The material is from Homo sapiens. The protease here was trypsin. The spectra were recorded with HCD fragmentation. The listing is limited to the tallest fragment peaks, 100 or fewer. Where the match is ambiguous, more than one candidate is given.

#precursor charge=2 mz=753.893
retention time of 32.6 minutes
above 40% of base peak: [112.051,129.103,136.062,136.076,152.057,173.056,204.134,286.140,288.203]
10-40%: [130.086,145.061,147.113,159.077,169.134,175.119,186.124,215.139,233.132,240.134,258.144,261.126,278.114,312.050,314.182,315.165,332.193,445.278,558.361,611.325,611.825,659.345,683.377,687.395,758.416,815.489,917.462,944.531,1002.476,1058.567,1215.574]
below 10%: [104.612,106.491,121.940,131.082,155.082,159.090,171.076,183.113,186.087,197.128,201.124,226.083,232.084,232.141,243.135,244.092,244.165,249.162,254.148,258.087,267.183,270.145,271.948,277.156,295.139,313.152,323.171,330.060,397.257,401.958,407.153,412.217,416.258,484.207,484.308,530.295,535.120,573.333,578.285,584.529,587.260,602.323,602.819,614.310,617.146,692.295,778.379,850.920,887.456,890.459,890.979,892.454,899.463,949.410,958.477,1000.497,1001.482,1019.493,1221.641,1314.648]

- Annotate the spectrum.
  129.103  y1-H2O
130.086  y1-NH3
136.076  immonium Y
145.061  a1
147.113  y1
173.056  b1
186.124  y2-H2O
204.134  y2
258.144  a2
286.140  b2
314.182  y3-H2O
315.165  y3-NH3
332.193  y3
407.153  int(YNE)
445.278  y4
558.361  y5
602.323  y10-H2O++
602.819  y10-NH3++
611.325  y10++
611.825  y10++ isotope
659.345  y11-NH3++
687.395  y6
692.295  b5
815.489  y7
944.531  y8
949.410  b7
1058.567  y9
1221.641  y10

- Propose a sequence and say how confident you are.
  1. [Carbamyl]-EIYNEKELLQGK [confident]

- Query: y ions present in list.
  y1, y2, y3, y4, y5, y6, y7, y8, y9 and y10.

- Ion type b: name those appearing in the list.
  b1, b2, b5 and b7.